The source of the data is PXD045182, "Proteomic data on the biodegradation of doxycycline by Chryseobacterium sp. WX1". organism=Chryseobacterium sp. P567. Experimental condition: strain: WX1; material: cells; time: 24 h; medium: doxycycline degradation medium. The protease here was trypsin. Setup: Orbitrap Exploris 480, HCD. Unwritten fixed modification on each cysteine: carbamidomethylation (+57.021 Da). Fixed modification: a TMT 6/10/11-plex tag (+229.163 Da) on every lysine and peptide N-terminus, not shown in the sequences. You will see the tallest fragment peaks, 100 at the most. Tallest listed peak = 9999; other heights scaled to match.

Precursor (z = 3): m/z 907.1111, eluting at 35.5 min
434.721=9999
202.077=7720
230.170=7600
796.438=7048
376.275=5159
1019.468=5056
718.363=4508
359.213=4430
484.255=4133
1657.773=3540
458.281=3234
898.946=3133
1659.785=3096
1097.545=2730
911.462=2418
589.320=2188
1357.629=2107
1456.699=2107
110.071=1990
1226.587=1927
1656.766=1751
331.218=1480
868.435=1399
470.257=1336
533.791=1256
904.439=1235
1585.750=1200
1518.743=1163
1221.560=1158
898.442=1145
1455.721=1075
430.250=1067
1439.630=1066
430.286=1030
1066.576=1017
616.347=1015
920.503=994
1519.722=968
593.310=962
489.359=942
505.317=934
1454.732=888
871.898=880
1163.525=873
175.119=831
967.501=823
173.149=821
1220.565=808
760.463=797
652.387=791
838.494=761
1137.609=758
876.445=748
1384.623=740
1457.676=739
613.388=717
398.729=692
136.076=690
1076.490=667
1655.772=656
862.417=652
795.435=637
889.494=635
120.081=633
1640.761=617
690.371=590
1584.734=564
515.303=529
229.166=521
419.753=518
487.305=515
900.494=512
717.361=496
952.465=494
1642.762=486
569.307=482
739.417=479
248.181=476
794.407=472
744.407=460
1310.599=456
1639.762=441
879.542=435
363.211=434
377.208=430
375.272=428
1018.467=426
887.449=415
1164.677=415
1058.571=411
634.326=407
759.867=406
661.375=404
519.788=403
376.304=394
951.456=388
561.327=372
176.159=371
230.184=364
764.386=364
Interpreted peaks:
y1 +R	175.12
y5	661.38
y11	1384.62
b1 +E	359.21
b3 +GV	515.30
b4 +T	616.35
b5++ +H	377.21
b6 +D	868.44
b6++	434.72
b7 +V	967.50
b7++	484.26
b8 +V	1066.58
b8++	533.79
b9 +A	1137.61
b9++	569.31
y9-CH4SO	1058.57
a1	331.22
a3	487.31
immonium H	110.07
tag ion	230.17
Assignment: EGVTHDVVAPTDM(ox)SM(ox)NLMEIIR
Confidence: tentative
Also possible: EGVTHDVVAPTDM(ox)SMNLM(ox)EIIR (doubtful); EGVTHDVVAPTDMSM(ox)NLM(ox)EIIR (doubtful)
Neutral mass: 2718.311 Da